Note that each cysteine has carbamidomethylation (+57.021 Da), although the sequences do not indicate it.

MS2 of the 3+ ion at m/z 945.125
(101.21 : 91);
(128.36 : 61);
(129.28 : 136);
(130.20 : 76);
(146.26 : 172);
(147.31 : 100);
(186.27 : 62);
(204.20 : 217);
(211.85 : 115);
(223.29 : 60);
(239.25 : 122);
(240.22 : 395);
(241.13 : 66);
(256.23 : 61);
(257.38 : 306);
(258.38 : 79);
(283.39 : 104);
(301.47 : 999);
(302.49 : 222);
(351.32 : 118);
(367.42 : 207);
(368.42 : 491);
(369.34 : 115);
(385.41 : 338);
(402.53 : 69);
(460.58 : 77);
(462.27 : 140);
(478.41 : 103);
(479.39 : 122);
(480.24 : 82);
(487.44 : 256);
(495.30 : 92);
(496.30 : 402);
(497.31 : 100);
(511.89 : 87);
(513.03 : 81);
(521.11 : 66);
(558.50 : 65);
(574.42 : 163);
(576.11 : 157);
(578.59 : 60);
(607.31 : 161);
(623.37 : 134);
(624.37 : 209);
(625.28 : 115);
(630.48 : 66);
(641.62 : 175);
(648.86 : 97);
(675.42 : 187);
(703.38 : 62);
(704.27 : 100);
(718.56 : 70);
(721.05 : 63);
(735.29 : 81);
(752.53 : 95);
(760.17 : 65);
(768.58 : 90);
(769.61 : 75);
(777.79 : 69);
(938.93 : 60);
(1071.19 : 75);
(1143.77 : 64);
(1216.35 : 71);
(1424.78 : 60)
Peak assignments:
  101.21 a(1)
  129.28 y(1)-H2O or b(2)++
  186.27 y(2)-H2O
  204.20 y(2)
  239.25 b(2)-H2O
  240.22 b(2)-NH3
  257.38 b(2)
  283.39 y(3)-H2O
  301.47 y(3)
  367.42 b(3)-H2O
  368.42 b(3)-NH3
  369.34 b(3)-NH3 13C
  385.41 b(3)
  487.44 y(4)
  495.30 b(4)-H2O
  496.30 b(4)-NH3
  497.31 b(4)-NH3 13C
  574.42 y(5)
  623.37 b(5)-H2O
  624.37 b(5)-NH3
  641.62 b(5) or b(10)++
  675.42 y(6)
  752.53 b(6)-NH3
Call: QQQQQQQQQQQQQQQHVTSWPGK with an M+1 precursor - 65%; QQQQQQQQQQQQQQQ[+0.9840]HVTSWPGK - 5%; QQQQQQQQQQQQQQ[+0.9840]QHVTSWPGK - 5%; QQQQQQQQQQQQQ[+0.9840]QQHVTSWPGK - 5%; anything else - 20%
Protein: Vascular endothelial zinc finger 1 (Vezf1, Q9Z162) | Precursor neutral mass: 2832.353 Da (M+1 peak)

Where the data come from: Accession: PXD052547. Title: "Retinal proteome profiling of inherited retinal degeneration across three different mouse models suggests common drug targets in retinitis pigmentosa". organism=Mus musculus. Proteins were cut into peptides with trypsin. Recorded with HCD fragmentation (instrument: Orbitrap Fusion Lumos). Fragment tolerance: 0.5 m/z.